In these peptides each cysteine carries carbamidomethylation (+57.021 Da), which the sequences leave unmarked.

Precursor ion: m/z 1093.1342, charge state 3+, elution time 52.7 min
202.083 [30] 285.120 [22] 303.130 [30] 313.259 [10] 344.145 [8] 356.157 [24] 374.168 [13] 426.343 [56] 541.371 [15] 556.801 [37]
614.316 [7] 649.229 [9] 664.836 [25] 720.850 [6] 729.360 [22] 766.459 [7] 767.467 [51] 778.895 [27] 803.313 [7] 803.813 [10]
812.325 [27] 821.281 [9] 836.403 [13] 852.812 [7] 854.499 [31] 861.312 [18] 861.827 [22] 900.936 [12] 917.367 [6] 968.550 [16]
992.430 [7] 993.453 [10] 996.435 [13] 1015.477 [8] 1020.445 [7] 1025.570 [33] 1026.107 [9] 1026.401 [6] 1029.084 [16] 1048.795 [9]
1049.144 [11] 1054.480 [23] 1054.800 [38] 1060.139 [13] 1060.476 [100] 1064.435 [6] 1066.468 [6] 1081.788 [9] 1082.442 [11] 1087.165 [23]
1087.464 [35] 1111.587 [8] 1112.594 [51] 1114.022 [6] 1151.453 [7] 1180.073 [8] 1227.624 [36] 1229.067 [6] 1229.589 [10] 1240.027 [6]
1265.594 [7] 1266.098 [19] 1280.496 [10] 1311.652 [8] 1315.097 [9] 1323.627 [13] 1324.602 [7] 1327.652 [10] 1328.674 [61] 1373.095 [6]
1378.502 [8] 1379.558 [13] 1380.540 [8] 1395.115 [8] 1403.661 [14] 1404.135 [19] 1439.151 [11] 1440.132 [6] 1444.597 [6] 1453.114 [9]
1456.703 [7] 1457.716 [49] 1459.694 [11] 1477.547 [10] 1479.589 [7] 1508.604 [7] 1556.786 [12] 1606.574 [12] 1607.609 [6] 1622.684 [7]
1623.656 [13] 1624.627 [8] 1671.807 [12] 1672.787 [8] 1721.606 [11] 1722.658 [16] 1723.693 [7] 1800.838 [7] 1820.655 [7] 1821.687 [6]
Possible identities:
1) SNTACDGDK[+4.0251]ES[+79.9663]EVEDVETDSGNSPEDLR[+6.0201]K[+4.0251]	0.99
Modified residues: a SILAC label on K9, phosphorylation on S11, a heavy SILAC label on R28 and a SILAC label on K29
Formula: C118[13C]6H192[2H]8N37O62PS
Share of listed intensity explained: 70%
Cleavages seen: 20 of 28
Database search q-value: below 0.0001
Species: Homo sapiens
Observed mass: 3276.381 Da
Residues whose order the peaks leave open: S1-N2, C5-D6, G7-D8, K9-E10, S11-V13, P24-E25, R28-K29
Explained peaks: 202.083: b2 | 285.120: b3-H2O | 303.130: b3 | 313.259: y2 | 344.145: VED internal | 356.157: b4-H2O | 374.168: b4 | 426.343: y3 | 541.371: y4 | 556.801: y10++ | 614.316: y11++ | 649.229: b6 | 664.836: y12++ | 720.850: y13-NH3++ | 729.360: y13++ | 767.467: y6 | 778.895: y14++ | 812.325: b15-H3PO4++ | 821.281: b8 | 836.403: y15++ | 854.499: y7 | 861.312: b15++ | 900.936: y16++ | 968.550: y8 | 992.430: y26+++ | 1025.570: y9 | 1026.107: y27+++ | 1060.476: prec-H3PO4+++ | 1064.435: b10-H2O | 1082.442: b10 | 1087.464: prec-NH3+++ | 1112.594: y10 | 1114.022: y20-H3PO4++ | 1151.453: b11-H3PO4 | 1180.073: y21-H3PO4++ | 1227.624: y11 | 1229.067: y21++ | 1266.098: y23-H3PO4++ | 1280.496: b12-H3PO4 | 1311.652: y12-NH3 | 1315.097: y23++ | 1323.627: y24-H3PO4++ | 1328.674: y12 | 1379.558: b13-H3PO4 | 1439.151: y26-H3PO4++ | 1457.716: y13 | 1477.547: b13 | 1508.604: b14-H3PO4 | 1556.786: y14 | 1606.574: b14 | 1623.656: b15-H3PO4 | 1671.807: y15 | 1721.606: b15 | 1800.838: y16

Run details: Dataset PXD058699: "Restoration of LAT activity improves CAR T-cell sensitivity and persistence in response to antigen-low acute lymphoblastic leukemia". Material from Homo sapiens was analysed. Sample conditions: strain: Jurkat (CD22BBz CAR clone) co-incubated with NALM6; material: cells; time: 15 min co-incubation; extract: phosphopeptides (TiO2 and Fe-NTA enrichment); fraction: high pH fraction 5. Protein digestion was performed with trypsin. Instrument: Q Exactive HF-X (fragmentation by HCD).